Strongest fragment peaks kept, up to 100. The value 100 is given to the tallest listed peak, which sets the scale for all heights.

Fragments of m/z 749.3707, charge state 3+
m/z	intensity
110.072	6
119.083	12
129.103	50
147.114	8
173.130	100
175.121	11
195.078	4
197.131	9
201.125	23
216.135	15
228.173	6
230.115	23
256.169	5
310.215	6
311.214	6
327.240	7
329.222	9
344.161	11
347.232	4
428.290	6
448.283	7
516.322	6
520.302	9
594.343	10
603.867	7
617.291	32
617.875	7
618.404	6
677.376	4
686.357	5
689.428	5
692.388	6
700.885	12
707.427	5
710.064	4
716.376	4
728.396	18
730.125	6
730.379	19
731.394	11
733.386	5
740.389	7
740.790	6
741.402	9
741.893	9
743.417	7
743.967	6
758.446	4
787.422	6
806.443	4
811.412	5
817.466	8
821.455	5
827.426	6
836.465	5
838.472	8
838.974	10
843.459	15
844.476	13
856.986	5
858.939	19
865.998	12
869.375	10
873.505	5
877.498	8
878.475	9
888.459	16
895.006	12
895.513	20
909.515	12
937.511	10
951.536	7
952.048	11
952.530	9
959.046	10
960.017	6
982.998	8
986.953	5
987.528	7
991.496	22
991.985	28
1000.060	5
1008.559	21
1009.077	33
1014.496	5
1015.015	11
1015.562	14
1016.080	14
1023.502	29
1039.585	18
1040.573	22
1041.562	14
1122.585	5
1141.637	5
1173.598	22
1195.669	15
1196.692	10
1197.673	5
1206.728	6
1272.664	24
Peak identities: 147.114 (y1), 347.232 (y3), 448.283 (y4), 689.428 (y7), 836.465 (y8), 937.511 (y9), 1008.559 (y10), 1122.585 (y11), 858.939 (y16(2+)), 1023.502 (y20(2+)), 201.125 (b2), 129.103 (y1-H2O), 329.222 (y3-H2O), 216.135 (y4-NH3(2+)), 991.496 (y20-CH4SO(2+)), 1014.496 (y20-H2O(2+)), 173.130 (a2), 110.072 (imm H)
Assignment: SLGSANPHNM[Oxidation]VNATM[Oxidation]AGLTSLK
How sure: fairly high
Calculated mass: 2245.0831 Da
Precursor error: +3.2 ppm
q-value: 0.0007
Protein match: Small ribosomal subunit protein uS5 (rpsE, A0A8S0W1Z3)
Neutral mass: 2245.090 Da
Order not shown by the fragments: S1-L2, G3-N6, P7-V11, A16-L18, S20-L21

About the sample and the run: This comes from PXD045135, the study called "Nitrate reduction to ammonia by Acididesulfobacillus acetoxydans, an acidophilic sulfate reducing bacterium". The origin of the sample is Acididesulfobacillus acetoxydans. Proteins were cut into peptides with trypsin. Instrument used: Orbitrap Exploris 480. Fragmentation used: HCD.